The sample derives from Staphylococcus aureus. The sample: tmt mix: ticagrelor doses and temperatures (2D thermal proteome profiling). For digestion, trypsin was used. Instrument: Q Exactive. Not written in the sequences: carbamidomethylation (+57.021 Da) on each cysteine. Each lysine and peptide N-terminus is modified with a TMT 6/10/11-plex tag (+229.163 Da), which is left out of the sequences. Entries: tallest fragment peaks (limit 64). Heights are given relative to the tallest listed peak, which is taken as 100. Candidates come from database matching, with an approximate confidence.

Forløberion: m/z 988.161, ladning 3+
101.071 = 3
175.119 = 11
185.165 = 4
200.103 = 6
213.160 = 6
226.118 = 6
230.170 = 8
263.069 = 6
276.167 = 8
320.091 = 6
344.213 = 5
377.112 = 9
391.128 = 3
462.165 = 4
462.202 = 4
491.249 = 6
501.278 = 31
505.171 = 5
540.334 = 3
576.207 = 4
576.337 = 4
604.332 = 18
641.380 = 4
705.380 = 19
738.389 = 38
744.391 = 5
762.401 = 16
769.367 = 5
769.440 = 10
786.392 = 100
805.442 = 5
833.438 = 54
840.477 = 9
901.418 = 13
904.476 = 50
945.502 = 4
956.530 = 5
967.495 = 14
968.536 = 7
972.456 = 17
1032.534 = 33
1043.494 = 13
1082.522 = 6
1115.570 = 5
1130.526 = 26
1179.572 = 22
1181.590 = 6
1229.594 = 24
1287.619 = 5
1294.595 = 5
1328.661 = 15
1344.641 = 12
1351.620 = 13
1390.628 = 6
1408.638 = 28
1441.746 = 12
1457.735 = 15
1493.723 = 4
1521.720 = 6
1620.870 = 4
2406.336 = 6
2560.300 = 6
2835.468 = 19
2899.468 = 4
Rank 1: NM(+15.99)ITGAAQM(+15.99)DGGILVVSAADGPMPQTR (very high, 99%)
PTMs: oxidation on M2 and oxidation on M9 | Molecular formula: C120[13C]4H209N34[15N]O42S3 | Calculated mass: 2961.4561 Da | Explained intensity: 83% | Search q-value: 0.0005 | Source protein: Elongation factor Tu (tuf, P64028) | Location: 91-117 | Neutral mass: 2961.461 Da | Order not shown by the fragments: G21-M23, P24-Q25
What each peak is:
y1 175.119
y2 276.167
y4 501.278
y7 786.392
y8 901.418
y9 972.456
y10 1043.494
y11 1130.526
y12 1229.594
y13 1328.661
y14 1441.746
b1 344.213
b2 491.249
b3 604.332
b4 705.380
b5 762.401
b6 833.438
b7 904.476
b8 1032.534
b9 1179.572
b10 1294.595
b11 1351.620
b12 1408.638
b13 1521.720
y7-NH3 769.367
b3-CH4SO 540.334
b4-CH4SO 641.380
b5-H2O 744.391
b6-CH4SO 769.440
b7-CH4SO 840.477
b8-CH4SO 968.536
b9-CH4SO 1115.570
b11-CH4SO 1287.619
b12-CH4SO 1344.641
b12-H2O 1390.628
a3 576.337
a6 805.442
a13 1493.723
LV-CO internal 185.165
AQ internal 200.103
LV internal 213.160
PQ internal 226.118
M(+15.99)D internal 263.069
M(+15.99)DG internal 320.091
M(+15.99)DGG internal 377.112
QM(+15.99)D internal 391.128
AQM(+15.99)D internal 462.165
immonium Q 101.071
whole tag 230.170